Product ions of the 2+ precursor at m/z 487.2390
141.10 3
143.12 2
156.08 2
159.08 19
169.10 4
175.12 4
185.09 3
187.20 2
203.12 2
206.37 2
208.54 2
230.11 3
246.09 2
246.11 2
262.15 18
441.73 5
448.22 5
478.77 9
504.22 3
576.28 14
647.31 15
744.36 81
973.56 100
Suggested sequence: TGAPAQADSR (99%)
Modifications: none | Share of listed intensity explained: 55% | Backbone bonds with an ion: 7 of 9 | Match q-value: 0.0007 | Source protein: Transcription factor BTF3 (BTF3, P20290) | Position in protein: 4-13 | Precursor neutral mass: 972.463 Da | Stretches of unproven order: T1-G2, A7-D8
Peak identities:
| m/z | ion |
|---|---|
| 141.10 | int AP-28 |
| 159.08 | b(2) |
| 169.10 | int AP |
| 175.12 | y(1) |
| 230.11 | b(3) |
| 262.15 | y(2) |
| 448.22 | y(4) |
| 576.28 | y(5) |
| 647.31 | y(6) |
| 744.36 | y(7) |

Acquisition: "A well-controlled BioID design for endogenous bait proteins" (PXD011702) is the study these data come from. Material from Homo sapiens was analysed. Sample conditions: strain: HCT116; material: cells; treatment: doxorubicin and biotin; dose: doxorubicin 1 µM; biotin 50 µM; time: 24 h; medium: McCoy's 5A with dialyzed FBS; extract: streptavidin enrichment of biotinylated proteins. The digestion used trypsin. Recorded on Q Exactive. Fragment peaks have been charge-reduced to 1+ wherever their charge could be determined.